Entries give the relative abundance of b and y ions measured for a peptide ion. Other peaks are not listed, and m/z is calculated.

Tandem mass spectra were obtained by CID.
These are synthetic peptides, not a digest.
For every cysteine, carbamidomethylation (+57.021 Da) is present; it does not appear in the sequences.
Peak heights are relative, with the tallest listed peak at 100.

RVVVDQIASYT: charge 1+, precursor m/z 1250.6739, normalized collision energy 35
454.314, 3 b4 / 569.341, 100 b5 / 697.399, 4 b6
810.483, 3 b7 / 881.520, 5 b8 / 968.552, 5 b9
1131.616, 20 b10

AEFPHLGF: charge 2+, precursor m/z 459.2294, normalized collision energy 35
166.086, 2 y1 / 201.087, 43 b2 / 223.108, 1 y2
336.192, 2 y3 / 348.155, 14 b3 / 359.190, 24 y6++
423.711, 2 y7++ / 445.208, 2 b4 / 473.251, 6 y4
570.303, 43 y5 / 582.267, 2 b5 / 695.351, 2 b6
717.372, 100 y6 / 752.373, 3 b7 / 846.414, 1 y7

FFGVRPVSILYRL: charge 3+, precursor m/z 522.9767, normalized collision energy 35
282.679, 2 y4++ / 288.203, 6 y2 / 295.144, 1 b2
304.171, 2 b5++ / 339.221, 6 y5++ / 352.698, 20 b6++
382.737, 11 y6++ / 402.232, 15 b7++ / 432.271, 15 y7++
445.748, 14 b8++ / 451.266, 74 y3 / 480.797, 29 y8++
502.290, 31 b9++ / 558.848, 97 y9++ / 564.350, 44 y4
607.335, 32 b5 / 608.382, 9 y10++ / 636.893, 3 y11++
640.364, 12 b11++ / 677.434, 10 y5 / 704.388, 2 b6
710.427, 3 y12++ / 718.414, 100 b12++ / 764.466, 16 y6
803.456, 10 b7 / 863.535, 1 y7 / 890.488, 5 b8
960.588, 3 y8 / 1003.572, 6 b9

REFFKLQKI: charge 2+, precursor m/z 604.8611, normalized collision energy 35
260.197, 5 y2 / 388.255, 2 y3 / 433.219, 2 b3
475.266, 4 b7++ / 501.340, 4 y4 / 526.811, 2 y8++
539.314, 100 b8++ / 580.288, 7 b4 / 629.434, 1 y5
708.383, 8 b5 / 821.467, 10 b6 / 949.525, 16 b7
1052.614, 1 y8

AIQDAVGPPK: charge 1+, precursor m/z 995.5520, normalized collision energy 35
341.218, 50 y3 / 398.240, 100 y4 / 428.214, 2 b4
497.308, 25 y5 / 499.251, 5 b5 / 568.345, 56 y6
598.320, 3 b6 / 655.341, 8 b7 / 683.372, 15 y7
752.394, 4 b8 / 811.431, 9 y8 / 849.446, 2 b9
924.515, 1 y9

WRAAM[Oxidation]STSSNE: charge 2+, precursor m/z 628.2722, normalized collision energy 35
262.103, 22 y2 / 343.188, 29 b2 / 349.135, 12 y3
410.692, 2 b7++ / 414.225, 5 b3 / 436.167, 27 y4
454.208, 7 b8++ / 485.262, 22 b4 / 497.724, 10 b9++
535.233, 5 y10++ / 537.215, 46 y5 / 554.746, 100 b10++
632.297, 5 b5 / 719.329, 22 b6 / 771.283, 15 y7
820.377, 66 b7 / 842.320, 5 y8 / 907.409, 46 b8
913.357, 24 y9 / 994.441, 54 b9 / 1108.484, 7 b10

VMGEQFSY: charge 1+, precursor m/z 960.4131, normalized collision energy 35
288.138, 2 b3 / 416.182, 4 y3 / 417.180, 13 b4
544.240, 21 y4 / 545.239, 39 b5 / 673.283, 2 y5
692.307, 100 b6 / 730.304, 16 y6 / 779.339, 74 b7
861.345, 9 y7

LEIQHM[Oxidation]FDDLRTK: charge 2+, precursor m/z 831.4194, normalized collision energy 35
404.262, 9 y3 / 517.346, 100 y4 / 573.250, 5 b9++
589.785, 9 y9++ / 621.336, 18 b5 / 632.373, 55 y5
653.814, 9 y10++ / 707.843, 14 b11++ / 710.356, 55 y11++
747.400, 14 y6 / 758.367, 18 b12++ / 768.371, 41 b6
774.877, 9 y12++ / 894.468, 23 y7 / 915.439, 9 b7
1030.466, 36 b8 / 1041.503, 14 y8 / 1145.493, 59 b9
1178.562, 27 y9 / 1258.577, 9 b10

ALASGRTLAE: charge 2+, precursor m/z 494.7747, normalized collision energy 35
148.060, 11 y1 / 185.128, 47 b2 / 219.098, 28 y2
256.166, 17 b3 / 332.182, 4 y3 / 343.198, 13 b4
367.196, 2 y7++ / 385.730, 6 b8++ / 400.219, 2 b5
402.714, 64 y8++ / 421.248, 28 b9++ / 433.229, 6 y4
459.256, 13 y9++ / 556.320, 6 b6 / 589.330, 4 y5
646.352, 36 y6 / 657.368, 13 b7 / 733.384, 47 y7
770.452, 53 b8 / 804.421, 100 y8 / 841.489, 47 b9